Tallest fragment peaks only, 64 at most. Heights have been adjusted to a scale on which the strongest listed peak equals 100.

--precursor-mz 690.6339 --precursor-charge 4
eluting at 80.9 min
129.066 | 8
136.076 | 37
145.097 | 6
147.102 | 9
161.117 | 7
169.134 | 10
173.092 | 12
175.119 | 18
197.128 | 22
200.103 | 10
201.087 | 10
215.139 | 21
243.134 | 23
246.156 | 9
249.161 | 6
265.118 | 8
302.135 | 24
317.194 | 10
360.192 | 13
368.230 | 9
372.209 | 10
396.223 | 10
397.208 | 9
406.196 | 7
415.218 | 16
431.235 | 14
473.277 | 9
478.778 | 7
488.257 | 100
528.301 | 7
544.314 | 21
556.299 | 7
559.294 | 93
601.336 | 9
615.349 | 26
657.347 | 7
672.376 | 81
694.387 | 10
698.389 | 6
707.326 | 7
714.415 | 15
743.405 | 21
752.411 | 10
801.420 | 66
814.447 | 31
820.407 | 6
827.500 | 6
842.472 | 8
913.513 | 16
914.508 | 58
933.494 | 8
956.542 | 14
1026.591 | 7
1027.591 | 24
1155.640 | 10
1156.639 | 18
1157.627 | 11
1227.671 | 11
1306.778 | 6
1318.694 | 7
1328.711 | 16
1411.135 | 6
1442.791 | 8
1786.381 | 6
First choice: AGAPVYLAAVLEYLTAEILELAGNAAR
Confidence: 0.99
Chemical formula: C126H203N31O38
Theoretical neutral mass: 2758.4905 Da
Error: +5.8 ppm
Explained intensity: 81%
Neutral mass: 2758.506 Da
Order not shown by the fragments: A1-G2, P4-V5, E20-A22
Peak annotations: 488.257 [y5], 559.294 [b6], 672.376 [b7], 801.420 [y8], 914.508 [y9], 136.076 [imm(Y)], 814.447 [b9], 615.349 [internal PVYLAA], 1027.591 [y10], 302.135 [internal TAE], 243.134 [internal LE], 197.128 [internal PV], 215.139 [internal LT], 544.314 [internal PVYLA], 743.405 [b8], 1156.639 [y11], 175.119 [y1], 913.513 [b10], 1328.711 [y13], 415.218 [internal LTAE], 431.235 [y4], 360.192 [internal PVY], 173.092 [internal TA], 1227.671 [y12], 201.087 [internal AE], 1155.640 [b12], 317.194 [y3], 169.134 [internal PV-CO], 396.223 [b5], 200.103 [b3], 246.156 [y2], 473.277 [internal PVYL], 368.230 [a5], 129.066 [b2], 1318.694 [b13], 406.196 [internal LEY], 1026.591 [b11], 145.097 [internal TA-CO]

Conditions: Organism(s): Homo sapiens. Recorded for this sample: clinical group: histologically normal; time: adult; material: natural killer cells; extract: basic reversed-phase peptide fractionation; method: basic reversed-phase fractionation, LTQ Orbitrap Elite; fraction: 21. Acquired with HCD fragmentation.